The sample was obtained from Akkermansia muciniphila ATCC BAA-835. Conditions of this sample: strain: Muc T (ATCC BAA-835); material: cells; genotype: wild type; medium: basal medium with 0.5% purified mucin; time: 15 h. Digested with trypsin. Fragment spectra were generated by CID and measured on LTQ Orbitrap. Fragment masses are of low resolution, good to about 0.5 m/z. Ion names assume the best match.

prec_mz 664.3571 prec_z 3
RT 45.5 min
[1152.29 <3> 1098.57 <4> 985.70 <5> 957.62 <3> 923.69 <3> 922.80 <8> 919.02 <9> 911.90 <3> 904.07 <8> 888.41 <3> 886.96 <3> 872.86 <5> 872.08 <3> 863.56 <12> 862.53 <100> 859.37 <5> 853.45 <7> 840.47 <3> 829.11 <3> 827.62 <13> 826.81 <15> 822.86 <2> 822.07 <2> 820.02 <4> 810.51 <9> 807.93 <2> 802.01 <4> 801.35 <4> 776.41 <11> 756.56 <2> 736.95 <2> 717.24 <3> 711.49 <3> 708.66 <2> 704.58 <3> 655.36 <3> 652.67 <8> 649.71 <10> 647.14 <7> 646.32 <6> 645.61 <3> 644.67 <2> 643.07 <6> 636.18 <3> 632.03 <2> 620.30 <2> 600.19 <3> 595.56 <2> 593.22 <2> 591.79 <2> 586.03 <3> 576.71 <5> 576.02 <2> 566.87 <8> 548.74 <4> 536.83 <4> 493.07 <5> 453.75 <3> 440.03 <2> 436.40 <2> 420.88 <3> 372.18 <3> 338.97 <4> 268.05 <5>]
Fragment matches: [(372.18, "y3"), (704.58, "b6"), (985.70, "b9"), (566.87, "b10 2+"), (810.51, "b14 2+"), (655.36, "y5-H2O")]
Possible peptides:
#1 RVYATLPAIFGEDWPQK [highly likely]
Calculated mass: 1990.0312 Da; Error: +9.1 ppm; Share of listed intensity explained: 8%; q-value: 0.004; Protein match: GreA/GreB family elongation factor (Amuc_0531, B2UNZ9); Stretches of unproven order: R1-L6, P7-I9, G11-W14, P15-K17